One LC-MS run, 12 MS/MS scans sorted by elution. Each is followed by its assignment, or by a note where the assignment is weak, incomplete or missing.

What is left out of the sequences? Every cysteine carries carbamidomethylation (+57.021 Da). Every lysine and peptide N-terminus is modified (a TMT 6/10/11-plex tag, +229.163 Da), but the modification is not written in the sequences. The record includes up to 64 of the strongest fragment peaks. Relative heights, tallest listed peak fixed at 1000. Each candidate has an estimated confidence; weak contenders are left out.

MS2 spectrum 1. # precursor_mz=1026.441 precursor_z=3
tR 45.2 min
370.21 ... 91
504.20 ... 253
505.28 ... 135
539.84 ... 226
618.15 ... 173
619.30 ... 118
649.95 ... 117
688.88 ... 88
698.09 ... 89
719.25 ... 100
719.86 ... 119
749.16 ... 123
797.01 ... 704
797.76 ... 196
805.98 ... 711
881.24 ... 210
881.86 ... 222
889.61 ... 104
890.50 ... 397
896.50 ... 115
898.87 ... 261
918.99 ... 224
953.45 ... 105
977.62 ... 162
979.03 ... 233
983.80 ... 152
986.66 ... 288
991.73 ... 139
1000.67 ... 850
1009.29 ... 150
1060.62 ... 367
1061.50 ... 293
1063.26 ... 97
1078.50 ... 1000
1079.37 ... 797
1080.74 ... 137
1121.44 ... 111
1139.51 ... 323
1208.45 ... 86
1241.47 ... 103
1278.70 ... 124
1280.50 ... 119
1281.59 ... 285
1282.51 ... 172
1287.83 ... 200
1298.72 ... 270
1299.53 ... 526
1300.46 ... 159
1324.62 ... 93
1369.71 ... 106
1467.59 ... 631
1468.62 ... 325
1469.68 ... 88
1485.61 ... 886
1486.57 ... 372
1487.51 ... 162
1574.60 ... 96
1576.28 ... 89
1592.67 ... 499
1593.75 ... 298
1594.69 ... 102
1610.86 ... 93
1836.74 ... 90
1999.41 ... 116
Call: not identified

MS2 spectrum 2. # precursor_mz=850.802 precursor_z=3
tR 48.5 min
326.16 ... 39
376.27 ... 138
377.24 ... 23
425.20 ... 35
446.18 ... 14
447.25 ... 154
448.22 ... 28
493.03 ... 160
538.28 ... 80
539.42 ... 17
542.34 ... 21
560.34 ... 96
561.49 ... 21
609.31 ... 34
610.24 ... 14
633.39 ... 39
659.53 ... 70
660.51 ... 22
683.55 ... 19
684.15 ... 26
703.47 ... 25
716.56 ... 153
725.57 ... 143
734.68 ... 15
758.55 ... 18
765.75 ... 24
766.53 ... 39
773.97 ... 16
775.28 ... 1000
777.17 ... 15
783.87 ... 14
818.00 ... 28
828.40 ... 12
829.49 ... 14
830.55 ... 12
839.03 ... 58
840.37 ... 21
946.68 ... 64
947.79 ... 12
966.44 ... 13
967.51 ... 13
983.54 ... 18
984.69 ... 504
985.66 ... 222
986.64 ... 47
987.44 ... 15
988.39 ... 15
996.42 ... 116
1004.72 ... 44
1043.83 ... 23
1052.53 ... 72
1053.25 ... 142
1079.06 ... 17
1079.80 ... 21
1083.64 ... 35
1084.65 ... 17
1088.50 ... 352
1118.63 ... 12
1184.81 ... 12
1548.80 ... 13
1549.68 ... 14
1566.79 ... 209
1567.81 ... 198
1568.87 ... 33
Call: TW(diox)GADVINM(ox)TTVPEVVLAK
Estimated probability: 80%
Fragment matches:
ion	m/z
y1	376.27
y1 13C	377.24
y2	447.25
y2 13C	448.22
y7^2	493.03
y3	560.34
y3 13C	561.49
b9^2	633.39
y4	659.53
y4 13C	660.51
b10^2	684.15
b11-H2O^2	725.57
b15^2	946.68
y7	984.69
y7 13C	985.66
b16^2	996.42
b7	1004.72
b17^2	1052.53
y8	1083.64
y8 13C	1084.65
b18^2	1088.50
b8	1118.63
y9	1184.81
b12	1566.79
b12 13C	1567.81

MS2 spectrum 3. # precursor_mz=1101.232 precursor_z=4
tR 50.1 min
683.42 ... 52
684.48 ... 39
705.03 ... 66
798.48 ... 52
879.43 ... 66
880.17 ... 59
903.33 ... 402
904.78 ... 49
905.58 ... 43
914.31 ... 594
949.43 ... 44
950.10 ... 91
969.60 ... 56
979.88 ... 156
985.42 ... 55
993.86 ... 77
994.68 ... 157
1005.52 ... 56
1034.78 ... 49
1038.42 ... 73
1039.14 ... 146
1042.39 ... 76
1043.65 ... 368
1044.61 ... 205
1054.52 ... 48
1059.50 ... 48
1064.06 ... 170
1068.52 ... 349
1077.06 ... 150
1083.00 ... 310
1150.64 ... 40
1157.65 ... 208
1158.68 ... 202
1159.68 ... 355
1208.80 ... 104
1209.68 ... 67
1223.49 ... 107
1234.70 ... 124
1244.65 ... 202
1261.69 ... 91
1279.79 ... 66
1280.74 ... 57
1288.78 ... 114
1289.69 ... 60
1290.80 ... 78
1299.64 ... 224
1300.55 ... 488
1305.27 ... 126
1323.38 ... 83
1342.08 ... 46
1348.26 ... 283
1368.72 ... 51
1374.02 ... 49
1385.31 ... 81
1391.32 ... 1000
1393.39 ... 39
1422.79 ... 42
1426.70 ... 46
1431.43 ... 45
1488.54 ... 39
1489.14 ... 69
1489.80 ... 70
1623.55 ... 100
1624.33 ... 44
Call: LGLGIDEDDPTADDTSAAVTEEMPPLEGDDDTSRMEEVD plus a sodium ion in place of a proton (+21.982 Da), site not determined
Estimated probability: 40%
Fragment matches:
ion	m/z
b5	683.42
b6	798.48
y8-NH3	949.43
y17^2	979.88
b8	1042.39
b19^2	1043.65
b9	1157.65
y21^2	1208.80
b22^2	1223.49
b23^2	1288.78
y24^2	1323.38
b12	1426.70
y27^2	1488.54
y30^2	1623.55

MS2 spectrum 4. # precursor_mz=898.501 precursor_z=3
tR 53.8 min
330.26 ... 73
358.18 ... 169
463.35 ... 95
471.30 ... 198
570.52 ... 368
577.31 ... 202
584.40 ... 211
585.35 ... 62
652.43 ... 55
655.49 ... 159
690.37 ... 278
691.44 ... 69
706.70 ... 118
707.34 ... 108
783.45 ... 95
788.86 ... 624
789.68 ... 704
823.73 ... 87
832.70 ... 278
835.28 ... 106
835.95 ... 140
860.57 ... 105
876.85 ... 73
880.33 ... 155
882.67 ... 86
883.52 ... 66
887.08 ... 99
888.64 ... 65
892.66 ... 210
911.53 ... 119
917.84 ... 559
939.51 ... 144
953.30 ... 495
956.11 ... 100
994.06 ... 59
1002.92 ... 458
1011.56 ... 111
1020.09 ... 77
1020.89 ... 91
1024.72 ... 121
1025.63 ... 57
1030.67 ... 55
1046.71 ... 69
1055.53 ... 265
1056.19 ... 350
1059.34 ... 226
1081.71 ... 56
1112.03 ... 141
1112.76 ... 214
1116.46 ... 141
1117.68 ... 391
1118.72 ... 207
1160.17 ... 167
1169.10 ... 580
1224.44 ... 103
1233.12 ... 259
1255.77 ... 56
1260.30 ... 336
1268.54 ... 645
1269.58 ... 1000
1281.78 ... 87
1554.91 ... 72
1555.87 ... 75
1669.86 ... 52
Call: unknown

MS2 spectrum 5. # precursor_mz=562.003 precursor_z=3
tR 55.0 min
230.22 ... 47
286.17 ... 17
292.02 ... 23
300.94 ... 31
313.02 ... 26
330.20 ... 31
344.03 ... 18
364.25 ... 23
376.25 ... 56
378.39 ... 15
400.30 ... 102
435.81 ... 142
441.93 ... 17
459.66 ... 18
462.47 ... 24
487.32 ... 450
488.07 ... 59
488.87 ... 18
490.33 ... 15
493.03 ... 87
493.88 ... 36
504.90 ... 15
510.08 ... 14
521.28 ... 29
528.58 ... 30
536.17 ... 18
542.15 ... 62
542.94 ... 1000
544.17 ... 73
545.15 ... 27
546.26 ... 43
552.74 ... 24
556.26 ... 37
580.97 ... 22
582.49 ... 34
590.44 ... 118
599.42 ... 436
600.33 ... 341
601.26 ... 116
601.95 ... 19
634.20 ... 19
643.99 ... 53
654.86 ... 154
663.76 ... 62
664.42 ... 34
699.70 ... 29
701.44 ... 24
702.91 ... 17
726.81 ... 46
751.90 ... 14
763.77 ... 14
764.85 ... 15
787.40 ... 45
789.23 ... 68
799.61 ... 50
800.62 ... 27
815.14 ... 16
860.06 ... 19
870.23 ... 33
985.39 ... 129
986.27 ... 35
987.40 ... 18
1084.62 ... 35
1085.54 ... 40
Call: DLLEVADVLE(-h2o)K
Estimated probability: 90%
Fragment matches:
ion	m/z
y1	376.25
b5^2	400.30
b6^2	435.81
y2	487.32
y7^2	493.03
b8^2	542.94
b9-H2O^2	590.44
b9^2	599.42
y3	600.33
y3 13C	601.26
b10^2	654.86
b5	799.61
b5 13C	800.62
b7	985.39
b7 13C	986.27
b8	1084.62

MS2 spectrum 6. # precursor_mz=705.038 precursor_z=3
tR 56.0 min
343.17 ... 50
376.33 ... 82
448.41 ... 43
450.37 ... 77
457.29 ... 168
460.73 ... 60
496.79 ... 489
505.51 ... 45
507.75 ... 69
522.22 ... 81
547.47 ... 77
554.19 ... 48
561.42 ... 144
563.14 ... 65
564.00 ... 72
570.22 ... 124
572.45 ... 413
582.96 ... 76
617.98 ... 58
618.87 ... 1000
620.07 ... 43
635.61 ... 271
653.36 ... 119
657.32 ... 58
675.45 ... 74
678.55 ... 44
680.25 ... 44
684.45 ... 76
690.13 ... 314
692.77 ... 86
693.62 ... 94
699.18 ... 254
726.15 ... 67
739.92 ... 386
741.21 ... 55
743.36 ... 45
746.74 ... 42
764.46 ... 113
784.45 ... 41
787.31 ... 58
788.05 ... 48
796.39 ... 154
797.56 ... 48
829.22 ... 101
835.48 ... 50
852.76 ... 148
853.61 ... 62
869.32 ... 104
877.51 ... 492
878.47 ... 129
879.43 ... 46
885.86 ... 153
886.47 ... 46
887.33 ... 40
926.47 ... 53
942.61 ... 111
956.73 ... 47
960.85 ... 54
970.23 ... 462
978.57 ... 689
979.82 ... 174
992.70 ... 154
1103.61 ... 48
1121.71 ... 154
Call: LNPVTTDEDLEIIFSR with a sodium ion in place of a proton (+21.982 Da); the site is not settled
Estimated probability: 90%
Fragment matches:
ion	m/z
b2	457.29
y8^2	496.79
y4	522.22
y9^2 or b8^2	561.42
b9^2	618.87
y5 or b4-H2O	635.61
b4	653.36
b10^2	675.45
prec-H2O^3	699.18
b11^2	739.92
y6	764.46
b12^2	796.39
y14^2	829.22
y7	877.51
y7 13C	878.47
y15^2	885.86
b15^2	970.23
y8 or b7	992.70
y9 or b8	1121.71

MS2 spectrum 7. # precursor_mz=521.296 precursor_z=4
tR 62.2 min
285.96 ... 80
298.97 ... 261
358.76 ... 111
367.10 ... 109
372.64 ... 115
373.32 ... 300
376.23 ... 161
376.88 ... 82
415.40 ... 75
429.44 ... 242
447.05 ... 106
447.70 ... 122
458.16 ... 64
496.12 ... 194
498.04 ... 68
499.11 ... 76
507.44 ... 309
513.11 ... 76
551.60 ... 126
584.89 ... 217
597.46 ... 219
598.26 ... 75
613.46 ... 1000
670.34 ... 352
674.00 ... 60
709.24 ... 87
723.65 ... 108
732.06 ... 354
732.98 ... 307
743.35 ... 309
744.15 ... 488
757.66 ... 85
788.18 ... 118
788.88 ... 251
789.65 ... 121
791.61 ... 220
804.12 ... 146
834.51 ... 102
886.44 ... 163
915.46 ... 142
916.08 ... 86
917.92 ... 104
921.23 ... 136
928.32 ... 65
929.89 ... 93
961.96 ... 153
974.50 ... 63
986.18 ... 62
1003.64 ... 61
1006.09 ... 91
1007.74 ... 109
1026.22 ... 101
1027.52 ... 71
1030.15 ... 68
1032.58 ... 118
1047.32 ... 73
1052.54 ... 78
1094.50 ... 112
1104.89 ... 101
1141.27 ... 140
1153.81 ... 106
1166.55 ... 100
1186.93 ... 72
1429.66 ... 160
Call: HMVFLGGAVLADIMK, carrying a sodium ion in place of a proton (+21.982 Da) at an undetermined site
Estimated probability: 90%
Fragment matches:
ion	m/z
b1	367.10
b4^2	372.64
y1	376.23
b5^2	429.44
b2	498.04
y2	507.44
y9^2	584.89
b3	597.46
b3 13C	598.26
y10^2	613.46
y11^2	670.34
b12^2	732.06
y12^2	743.35
b13^2	788.88
a6	886.44

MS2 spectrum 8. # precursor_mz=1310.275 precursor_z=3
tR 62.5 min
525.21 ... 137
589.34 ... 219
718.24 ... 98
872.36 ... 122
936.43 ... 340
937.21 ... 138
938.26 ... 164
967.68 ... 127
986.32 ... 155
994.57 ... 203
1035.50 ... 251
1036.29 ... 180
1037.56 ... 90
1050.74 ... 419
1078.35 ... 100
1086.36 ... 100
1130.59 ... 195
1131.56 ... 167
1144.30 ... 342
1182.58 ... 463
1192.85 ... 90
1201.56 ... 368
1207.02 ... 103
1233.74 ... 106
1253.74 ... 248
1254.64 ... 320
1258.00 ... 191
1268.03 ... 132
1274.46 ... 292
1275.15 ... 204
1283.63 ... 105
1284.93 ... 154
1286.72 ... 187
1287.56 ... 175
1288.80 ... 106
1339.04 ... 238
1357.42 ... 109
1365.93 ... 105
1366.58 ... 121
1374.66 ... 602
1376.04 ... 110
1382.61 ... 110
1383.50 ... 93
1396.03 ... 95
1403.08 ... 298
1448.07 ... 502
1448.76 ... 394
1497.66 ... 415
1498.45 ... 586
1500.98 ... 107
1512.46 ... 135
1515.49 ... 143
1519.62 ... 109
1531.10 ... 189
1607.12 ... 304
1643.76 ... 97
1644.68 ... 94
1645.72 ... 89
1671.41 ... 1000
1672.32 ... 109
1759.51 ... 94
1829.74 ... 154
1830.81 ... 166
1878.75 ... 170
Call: HAQGGTWYGVDINNEDIADNFEAFVW(diox)EPAM(ox)VR
Estimated probability: 40%
Fragment matches:
ion	m/z
y5	589.34
y6	718.24
y7	936.43
y8	1035.50
b17^2	1050.74
b18^2	1086.36
b8	1130.59
b8 13C	1131.56
y9	1182.58
y10	1253.74
b21^2	1274.46
b10	1286.72
b10 13C	1287.56
b22^2	1339.04
y11	1382.61
y11 13C	1383.50
b24^2	1448.07
b25^2 or b12-NH3	1497.66
y13	1643.76
y13 13C	1644.68
y15	1829.74
y15 13C	1830.81

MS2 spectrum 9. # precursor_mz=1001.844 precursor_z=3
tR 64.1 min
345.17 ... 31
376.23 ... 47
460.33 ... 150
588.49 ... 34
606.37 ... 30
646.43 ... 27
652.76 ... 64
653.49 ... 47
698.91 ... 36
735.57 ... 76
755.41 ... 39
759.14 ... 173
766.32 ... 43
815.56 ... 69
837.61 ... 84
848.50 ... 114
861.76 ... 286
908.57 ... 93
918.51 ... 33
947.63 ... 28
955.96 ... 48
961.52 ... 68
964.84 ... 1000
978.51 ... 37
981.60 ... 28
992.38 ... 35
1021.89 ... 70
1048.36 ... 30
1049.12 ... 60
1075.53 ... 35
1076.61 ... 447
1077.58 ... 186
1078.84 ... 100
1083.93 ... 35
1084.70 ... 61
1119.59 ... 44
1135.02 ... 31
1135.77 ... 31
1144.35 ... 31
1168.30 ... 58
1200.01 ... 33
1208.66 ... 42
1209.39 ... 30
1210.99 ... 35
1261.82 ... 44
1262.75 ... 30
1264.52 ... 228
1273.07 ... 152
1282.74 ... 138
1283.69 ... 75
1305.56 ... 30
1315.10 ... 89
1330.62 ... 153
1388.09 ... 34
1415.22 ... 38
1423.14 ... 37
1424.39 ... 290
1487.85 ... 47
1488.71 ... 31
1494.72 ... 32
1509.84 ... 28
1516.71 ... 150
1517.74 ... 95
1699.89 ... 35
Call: DDQFLLDGQLLPDNFIAACTEK + a sodium ion in place of a proton (+21.982 Da) (site open)
Estimated probability: 90%
Fragment matches:
ion	m/z
b1	345.17
y1	376.23
b2	460.33
y3	606.37
y11^2	759.14
y4	766.32
y12^2	815.56
y5	837.61
b5	848.50
b13^2	861.76
y6	908.57
b14^2	918.51
b6	961.52
y15^2	964.84
b7	1076.61
b7 13C	1077.58
y17^2	1078.84
b18^2	1119.59
y19^2	1208.66
b9	1261.82
b9 13C	1262.75
y20^2	1273.07
y9	1282.74
y9 13C	1283.69
b21^2	1315.10
y21^2	1330.62
b11	1487.85
b11 13C	1488.71
y11	1516.71
y11 13C	1517.74

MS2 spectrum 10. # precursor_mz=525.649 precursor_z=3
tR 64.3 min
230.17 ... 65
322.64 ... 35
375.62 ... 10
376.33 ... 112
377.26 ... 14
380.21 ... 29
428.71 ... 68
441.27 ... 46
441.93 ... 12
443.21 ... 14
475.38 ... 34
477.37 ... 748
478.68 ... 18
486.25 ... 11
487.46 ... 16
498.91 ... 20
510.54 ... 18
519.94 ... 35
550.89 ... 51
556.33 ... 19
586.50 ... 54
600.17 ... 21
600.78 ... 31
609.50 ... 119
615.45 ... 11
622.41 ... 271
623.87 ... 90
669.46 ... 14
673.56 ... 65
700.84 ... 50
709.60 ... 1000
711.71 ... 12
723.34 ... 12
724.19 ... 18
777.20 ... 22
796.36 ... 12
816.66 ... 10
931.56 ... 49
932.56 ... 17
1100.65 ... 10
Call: VNILFDFVK and a sodium ion in place of a proton (+21.982 Da), position not fixed by the fragments
Estimated probability: 90%
Fragment matches:
ion	m/z
y1	376.33
y1 13C	377.26
y4^2	380.21
y2	475.38
b6^2	477.37
prec-H2O^3	519.94
b7^2	550.89
y3	622.41
y8^2	623.87
b4	669.46
b7	1100.65

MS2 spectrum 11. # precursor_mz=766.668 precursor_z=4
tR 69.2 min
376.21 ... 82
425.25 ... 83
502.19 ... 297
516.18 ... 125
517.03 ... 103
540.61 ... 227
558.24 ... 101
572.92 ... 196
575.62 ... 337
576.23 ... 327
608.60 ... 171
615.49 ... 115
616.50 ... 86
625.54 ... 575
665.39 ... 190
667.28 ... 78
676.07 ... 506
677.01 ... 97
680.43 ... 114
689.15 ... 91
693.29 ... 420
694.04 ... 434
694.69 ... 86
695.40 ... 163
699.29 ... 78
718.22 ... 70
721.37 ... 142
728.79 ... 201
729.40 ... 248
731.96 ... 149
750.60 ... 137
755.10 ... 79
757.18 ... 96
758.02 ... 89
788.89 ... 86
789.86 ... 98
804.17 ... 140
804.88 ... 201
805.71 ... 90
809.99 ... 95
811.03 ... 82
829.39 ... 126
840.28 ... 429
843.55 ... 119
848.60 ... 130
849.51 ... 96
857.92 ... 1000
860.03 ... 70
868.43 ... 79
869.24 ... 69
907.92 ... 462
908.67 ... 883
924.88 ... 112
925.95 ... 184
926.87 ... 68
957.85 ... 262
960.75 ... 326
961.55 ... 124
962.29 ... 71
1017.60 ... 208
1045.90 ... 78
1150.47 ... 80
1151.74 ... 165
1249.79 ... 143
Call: TNLYQDDAVTGEAAGLALGLVM(ox)LGS(-h2o)K
Estimated probability: 85%
Fragment matches:
ion	m/z
y1	376.21
y3	502.19
b3	558.24
y9^2	572.92
y10^2	608.60
y4	615.49
b9^2	625.54
b10^2	676.07
b4	721.37
y13^2	729.40
b13^2	804.88
y15^2	829.39
b14^2	840.28
y6-H2O	843.55
y16^2	857.92
b15^2	868.43
y17^2	907.92
b16^2	924.88
y18^2	957.85
b17^2	960.75
b19^2	1045.90
b8	1150.47
b21^2	1151.74
b9	1249.79

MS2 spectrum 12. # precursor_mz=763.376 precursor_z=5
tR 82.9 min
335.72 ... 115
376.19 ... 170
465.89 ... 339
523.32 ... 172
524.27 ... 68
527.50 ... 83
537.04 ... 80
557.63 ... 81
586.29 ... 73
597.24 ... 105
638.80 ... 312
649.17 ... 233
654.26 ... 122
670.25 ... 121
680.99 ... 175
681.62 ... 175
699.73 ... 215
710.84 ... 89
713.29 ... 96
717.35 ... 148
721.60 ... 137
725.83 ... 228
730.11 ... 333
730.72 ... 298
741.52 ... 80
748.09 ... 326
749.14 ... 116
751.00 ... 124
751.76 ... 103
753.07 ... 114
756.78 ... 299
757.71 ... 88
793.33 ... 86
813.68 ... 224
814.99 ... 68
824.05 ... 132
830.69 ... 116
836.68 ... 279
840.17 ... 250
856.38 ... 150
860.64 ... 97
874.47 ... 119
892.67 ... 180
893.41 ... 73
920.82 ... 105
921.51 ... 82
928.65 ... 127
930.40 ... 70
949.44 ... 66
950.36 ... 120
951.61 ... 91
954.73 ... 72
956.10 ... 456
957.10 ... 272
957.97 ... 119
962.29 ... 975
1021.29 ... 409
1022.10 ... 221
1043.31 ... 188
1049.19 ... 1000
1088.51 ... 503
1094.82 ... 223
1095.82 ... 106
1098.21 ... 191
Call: ASFEEASNQLINHIEQFLDTNETPYFM(ox)K plus a sodium ion in place of a proton (+21.982 Da), site not determined
Estimated probability: 90%
Fragment matches:
ion	m/z
y3^2	335.72
y1	376.19
y5^2	465.89
y2	523.32
y2 13C	524.27
y3	670.25
b5	793.33
b14^2	892.67
y5	930.40
b16^2	1021.29
b17^2	1094.82

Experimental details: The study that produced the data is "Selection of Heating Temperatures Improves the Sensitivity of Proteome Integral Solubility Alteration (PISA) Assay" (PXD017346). Species of origin: Homo sapiens. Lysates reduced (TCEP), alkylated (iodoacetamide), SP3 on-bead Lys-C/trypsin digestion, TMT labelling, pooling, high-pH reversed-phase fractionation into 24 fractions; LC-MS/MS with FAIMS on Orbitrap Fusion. The sample: material: cell line lysate. Enzymatic digestion was performed using trypsin. Fragmentation was carried out by CID, with Orbitrap Fusion as the instrument. Fragment masses are of low resolution, good to about 0.5 m/z.